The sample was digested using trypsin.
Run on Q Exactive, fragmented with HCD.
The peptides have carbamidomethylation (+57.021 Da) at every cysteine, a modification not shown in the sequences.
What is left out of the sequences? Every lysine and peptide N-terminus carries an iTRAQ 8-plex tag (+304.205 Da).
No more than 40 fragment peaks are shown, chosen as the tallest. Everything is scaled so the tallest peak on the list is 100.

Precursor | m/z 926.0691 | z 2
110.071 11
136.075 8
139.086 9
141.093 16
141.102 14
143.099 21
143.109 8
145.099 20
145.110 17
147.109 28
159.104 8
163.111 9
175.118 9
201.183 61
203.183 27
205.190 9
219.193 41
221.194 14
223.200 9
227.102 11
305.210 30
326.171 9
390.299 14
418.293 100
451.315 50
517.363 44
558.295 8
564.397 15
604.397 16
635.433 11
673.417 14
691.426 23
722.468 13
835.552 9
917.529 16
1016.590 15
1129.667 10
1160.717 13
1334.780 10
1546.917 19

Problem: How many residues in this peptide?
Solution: Residue count: 12.

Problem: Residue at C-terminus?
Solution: That is lysine (K).

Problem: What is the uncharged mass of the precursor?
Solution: A neutral mass of 1850.124 Da follows from (m/z − 1.00728) × 2.

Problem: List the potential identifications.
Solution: LVSSPEVLSAIK (confidence 99%)

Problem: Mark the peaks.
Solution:
* 451.315 = y1+
* 564.397 = y2+
* 635.433 = y3+
* 722.468 = y4+
* 835.552 = y5+
* 1160.717 = y8+
* 1334.780 = y10+
* 418.293 = b1+
* 517.363 = b2+
* 604.397 = b3+
* 691.426 = b4+
* 917.529 = b6+
* 1016.590 = b7+
* 1129.667 = b8+
* 673.417 = b4-H2O+
* 390.299 = a1+
* 227.102 = internal PE
* 326.171 = internal PEV
* 305.210 = tag ion

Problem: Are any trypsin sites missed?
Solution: Count: 0.

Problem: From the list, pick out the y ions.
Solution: y1, y2, y3, y4, y5, y8 and y10.

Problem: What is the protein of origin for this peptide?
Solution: PCI domain-containing protein (PCOR1329_LOCUS40557, A0ABN9TNP5, Prorocentrum cordatum), residues 238 to 249 (not unique: other genes encoding it, 1).